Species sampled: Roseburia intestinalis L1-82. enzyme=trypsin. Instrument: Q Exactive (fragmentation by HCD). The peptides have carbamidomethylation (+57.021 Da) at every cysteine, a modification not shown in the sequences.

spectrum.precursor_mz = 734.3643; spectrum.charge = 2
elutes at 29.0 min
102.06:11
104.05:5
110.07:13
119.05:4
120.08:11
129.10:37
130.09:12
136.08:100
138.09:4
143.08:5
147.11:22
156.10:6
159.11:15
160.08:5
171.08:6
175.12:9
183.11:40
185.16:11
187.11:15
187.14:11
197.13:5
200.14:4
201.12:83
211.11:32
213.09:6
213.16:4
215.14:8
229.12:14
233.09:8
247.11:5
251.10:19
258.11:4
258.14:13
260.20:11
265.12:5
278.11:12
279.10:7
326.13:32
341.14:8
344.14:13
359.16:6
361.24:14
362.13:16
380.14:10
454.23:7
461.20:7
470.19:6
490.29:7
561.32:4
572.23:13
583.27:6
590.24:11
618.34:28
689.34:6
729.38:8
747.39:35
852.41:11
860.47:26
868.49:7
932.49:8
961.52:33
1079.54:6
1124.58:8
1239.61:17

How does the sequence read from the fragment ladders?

The neutral mass calculated from the precursor m/z 734.3643 and charge 2+ is 1466.714 Da.

Starting from water plus a proton (19.018), the y series reads from the C-terminus:
y1 147.11: +128.09 = K
y2 260.20: +113.09 = L/I
y3 361.24: +101.04 = T
y4 490.29: +129.05 = E
y5 561.32: +71.03 = A
y6 618.34: +57.02 = G
y7 747.39: +129.05 = E
y8 860.47: +113.08 = L/I
y9 961.52: +101.05 = T
y10 1124.58: +163.06 = Y
y11 1239.61: +115.03 = D
Delta mass, final y ion to intact peptide (MH+): 228.11 = a gap, perhaps D + L/I, or E + V, or M + P

From the N-terminus, the b series, with one proton (1.007) as its origin:
b2 229.12: +228.11 = a gap, perhaps D + L/I, or E + V, or M + P
b3 344.14: +115.02 = D

Reading, N- to C-terminus: [228.11 Da]DYTLEGAETLK (unresolved stretches are given as masses). Any L could be I.

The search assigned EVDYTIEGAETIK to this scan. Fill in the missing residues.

EV accounts for the 228.11 gap (calc. 228.111).
Peptide mass: 1466.714 Da (calculated).

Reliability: 99%
Assignments:
136.08: Y immonium
201.12: a2
129.10: y1-H2O
747.39: y7
961.52: y9
211.11: b2-H2O
326.13: b3-H2O
618.34: y6
860.47: y8
147.11: y1
251.10: int(DY-CO)
1239.61: y11
362.13: int(DYT-H2O)
229.12: b2
361.24: y3
344.14: b3
130.09: y1-NH3
590.24: b5-H2O
260.20: y2
102.06: a1
187.14: int(TI-CO)
380.14: int(DYT)
729.38: y7-H2O
1124.58: y10
215.14: int(TI)
279.10: int(DY)
490.29: y4
359.16: int(GAET)
265.12: int(YT)
247.11: int(YT-H2O)
197.13: int(TI-H2O)
258.11: int(EGA)
561.32: y5